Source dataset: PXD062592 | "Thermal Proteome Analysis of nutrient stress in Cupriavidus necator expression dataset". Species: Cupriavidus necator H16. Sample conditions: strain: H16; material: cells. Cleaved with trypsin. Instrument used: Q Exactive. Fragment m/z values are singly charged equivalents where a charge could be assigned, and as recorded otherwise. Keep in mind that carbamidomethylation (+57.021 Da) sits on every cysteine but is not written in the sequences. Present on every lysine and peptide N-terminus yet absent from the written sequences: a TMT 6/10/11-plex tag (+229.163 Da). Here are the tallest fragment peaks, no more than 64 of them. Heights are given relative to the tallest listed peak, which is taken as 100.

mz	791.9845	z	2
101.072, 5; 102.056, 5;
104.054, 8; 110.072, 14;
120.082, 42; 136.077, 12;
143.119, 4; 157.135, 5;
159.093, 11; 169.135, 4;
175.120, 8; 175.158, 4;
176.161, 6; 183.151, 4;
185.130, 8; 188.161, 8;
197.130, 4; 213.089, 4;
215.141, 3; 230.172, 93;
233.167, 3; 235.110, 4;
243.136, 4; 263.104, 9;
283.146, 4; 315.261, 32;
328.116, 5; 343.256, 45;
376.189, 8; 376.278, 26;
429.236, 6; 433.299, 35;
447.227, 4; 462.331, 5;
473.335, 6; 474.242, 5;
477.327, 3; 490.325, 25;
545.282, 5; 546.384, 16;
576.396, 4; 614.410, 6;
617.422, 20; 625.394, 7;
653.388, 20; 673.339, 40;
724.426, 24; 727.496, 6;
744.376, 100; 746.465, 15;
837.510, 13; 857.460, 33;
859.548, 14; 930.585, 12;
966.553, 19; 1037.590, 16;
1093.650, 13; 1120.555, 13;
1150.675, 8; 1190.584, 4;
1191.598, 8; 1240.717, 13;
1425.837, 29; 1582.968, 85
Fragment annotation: y1 376.278, y2 433.299, y3 546.384, y4 617.422, y5 746.465, y6 859.548, y7 930.585, y8 1093.650, y9 1240.717, b1 343.256, b2 490.325, b3 653.388, b4 724.426, b5 837.510, b6 966.553, b7 1037.590, b8 1150.675, a1 315.261, a2 462.331, a3 625.394, precursor 1582.968, int AL-CO 157.135, int AL 185.130, int LE-CO 215.141, int YA 235.110, int LE 243.136, imm. E 102.056, imm. F 120.082, imm. Y 136.077, tag ion 230.172
ID: IFYALEAIGK
Certainty: 99%
Mods: only the fixed ones
Calculated mass: 1581.9536 Da
Error: +0.5 ppm
Matched intensity: 63%
Taxon: Cupriavidus necator
Precursor neutral mass: 1581.954 Da
Order not fixed by the main ion series: none